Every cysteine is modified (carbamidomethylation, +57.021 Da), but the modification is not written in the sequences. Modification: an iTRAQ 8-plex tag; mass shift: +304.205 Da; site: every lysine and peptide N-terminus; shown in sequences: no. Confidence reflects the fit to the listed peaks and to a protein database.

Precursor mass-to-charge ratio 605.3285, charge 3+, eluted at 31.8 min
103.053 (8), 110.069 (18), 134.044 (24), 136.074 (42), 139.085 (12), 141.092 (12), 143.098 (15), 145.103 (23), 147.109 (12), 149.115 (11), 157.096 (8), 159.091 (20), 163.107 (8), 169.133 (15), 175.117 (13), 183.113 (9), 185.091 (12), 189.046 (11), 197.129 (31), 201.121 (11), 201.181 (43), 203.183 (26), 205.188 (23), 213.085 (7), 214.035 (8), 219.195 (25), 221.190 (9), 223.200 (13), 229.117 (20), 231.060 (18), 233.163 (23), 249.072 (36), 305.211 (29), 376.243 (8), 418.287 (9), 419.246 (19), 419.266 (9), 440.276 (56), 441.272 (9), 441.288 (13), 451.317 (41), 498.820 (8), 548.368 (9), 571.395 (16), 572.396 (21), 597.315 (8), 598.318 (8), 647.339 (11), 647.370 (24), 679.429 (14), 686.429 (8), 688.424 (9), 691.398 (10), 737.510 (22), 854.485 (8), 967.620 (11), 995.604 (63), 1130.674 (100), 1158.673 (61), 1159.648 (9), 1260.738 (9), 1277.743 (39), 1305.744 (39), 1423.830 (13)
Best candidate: KSGNYFFLDD, probability 99%
Chemical formula: C70[13C]14H124N18[15N]2O24
Monoisotopic mass: 1812.9508 Da
Error: +7.1 ppm
Share of listed intensity explained: 39%
Bond coverage: 7 of 9
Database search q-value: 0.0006
Neutral mass: 1812.964 Da
Residues the ladder does not order: S2-G3, F7-L8
Marked peaks:
y(1)	134.044
imm. Y	136.074
y(2)-H2O	231.060
y(2)	249.072
tag ion	305.211
b(3)^2	441.288
b(1)	737.510
a(4)	967.620
b(4)	995.604
a(5)	1130.674
b(5)	1158.673
a(6)	1277.743
b(6)	1305.744

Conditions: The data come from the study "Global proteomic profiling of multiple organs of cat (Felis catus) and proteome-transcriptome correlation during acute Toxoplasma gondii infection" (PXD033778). The sample comes from Felis catus. Recorded for this sample: time: 7 days post-infection. enzyme=trypsin. For these measurements the instrument was TripleTOF 5600.